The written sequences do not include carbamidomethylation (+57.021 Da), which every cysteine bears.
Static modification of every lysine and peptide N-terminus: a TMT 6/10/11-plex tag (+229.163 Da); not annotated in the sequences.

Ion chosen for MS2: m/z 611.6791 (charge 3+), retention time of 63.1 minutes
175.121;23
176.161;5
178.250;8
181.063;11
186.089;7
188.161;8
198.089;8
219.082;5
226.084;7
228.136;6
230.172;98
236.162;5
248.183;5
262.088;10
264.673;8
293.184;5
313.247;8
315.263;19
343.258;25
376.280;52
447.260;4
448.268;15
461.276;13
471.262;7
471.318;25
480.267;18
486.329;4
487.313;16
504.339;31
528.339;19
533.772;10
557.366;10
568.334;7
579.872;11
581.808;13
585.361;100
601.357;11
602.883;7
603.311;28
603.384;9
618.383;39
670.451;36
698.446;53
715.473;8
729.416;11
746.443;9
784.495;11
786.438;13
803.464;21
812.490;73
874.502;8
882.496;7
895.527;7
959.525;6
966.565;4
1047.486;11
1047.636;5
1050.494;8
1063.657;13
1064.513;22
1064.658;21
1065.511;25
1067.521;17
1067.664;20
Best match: IQGGINM(+15.99)AGQNQK
Match probability: 0.99
PTMs: oxidation on M7
Bond coverage: 12 of 12
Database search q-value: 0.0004
Source protein: Glycolate oxidase iron-sulfur subunit (Dhaf_0706, B8FVY4)
Protein positions: 388-400
Stretches of unproven order: none
Peak annotations:
* 585.361 = b4
* 230.172 = whole tag
* 812.490 = b6
* 698.446 = b5
* 376.280 = y1
* 618.383 = y3
* 670.451 = a5
* 504.339 = y2
* 471.318 = b2
* 343.258 = b1
* 803.464 = y5
* 315.263 = a1
* 528.339 = b3
* 487.313 = y2-NH3
* 786.438 = y5-NH3
* 729.416 = y4-NH3
* 601.357 = y3-NH3
* 784.495 = a6
* 262.088 = internal NM(+15.99)
* 557.366 = a4
* 746.443 = y4
* 874.502 = y6
* 568.334 = b4-NH3
* 895.527 = b7-CH4SO
* 186.089 = internal QG
* 228.136 = internal IN
* 959.525 = b7
* 219.082 = internal M(+15.99)A
* 486.329 = y2-H2O
* 966.565 = b8-CH4SO

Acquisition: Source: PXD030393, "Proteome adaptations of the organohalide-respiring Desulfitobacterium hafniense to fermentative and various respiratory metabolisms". Derived from Desulfitobacterium hafniense DCB-2. Recorded for this sample: strain: DCB-2; material: cells; extract: OFF-Gel peptide fraction; fraction: 12. Cleavage enzyme: trypsin. Acquisition details: instrument Orbitrap Fusion Lumos, fragmentation HCD.